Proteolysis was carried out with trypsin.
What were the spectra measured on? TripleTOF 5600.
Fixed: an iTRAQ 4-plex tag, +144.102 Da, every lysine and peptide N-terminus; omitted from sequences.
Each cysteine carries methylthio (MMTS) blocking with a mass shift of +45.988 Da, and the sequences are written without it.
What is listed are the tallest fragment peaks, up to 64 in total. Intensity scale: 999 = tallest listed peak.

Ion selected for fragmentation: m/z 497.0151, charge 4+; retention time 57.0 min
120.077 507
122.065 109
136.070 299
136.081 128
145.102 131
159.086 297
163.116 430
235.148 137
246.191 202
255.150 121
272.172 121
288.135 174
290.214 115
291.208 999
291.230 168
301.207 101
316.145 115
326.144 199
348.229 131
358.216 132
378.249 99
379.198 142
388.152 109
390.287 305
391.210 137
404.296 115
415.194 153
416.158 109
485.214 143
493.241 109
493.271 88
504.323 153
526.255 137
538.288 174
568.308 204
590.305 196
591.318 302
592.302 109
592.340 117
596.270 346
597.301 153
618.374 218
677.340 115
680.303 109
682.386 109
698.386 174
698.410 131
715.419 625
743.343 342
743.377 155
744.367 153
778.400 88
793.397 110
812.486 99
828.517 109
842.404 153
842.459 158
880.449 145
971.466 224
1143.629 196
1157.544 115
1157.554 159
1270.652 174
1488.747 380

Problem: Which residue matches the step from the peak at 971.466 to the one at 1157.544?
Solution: A difference of 186.078 is observed; it matches tryptophan (W), residue mass 186.079.

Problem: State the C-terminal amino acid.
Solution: Lysine, i.e. K.

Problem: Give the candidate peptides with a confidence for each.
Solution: NSSYFVEWIPNNVK
Conf.: confident
Other contenders: none found

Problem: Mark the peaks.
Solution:
mz,ion
390.287,y_2+
504.323,y_3+
618.374,y_4+
715.419,y_5+
358.216,y_5++
828.517,y_6+
1143.629,y_8+
596.270,b_4+
743.343,b_5+
842.404,b_6+
971.466,b_7+
1157.544,b_8+
698.386,y_5-NH3+

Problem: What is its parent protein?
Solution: Tubulin beta-4 chain (TUBB4, P24636), residues 337 to 350; number of other genes with the same peptide: 15.

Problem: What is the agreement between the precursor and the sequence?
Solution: Error +0.8 ppm vs. calculated m/z 497.0147.

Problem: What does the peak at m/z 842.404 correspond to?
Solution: The m/z 842.404 peak is b_6+, meaning the first 6 residues (NSSYFV), charge 1+.

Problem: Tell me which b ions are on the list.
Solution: b4, b5, b6, b7 and b8.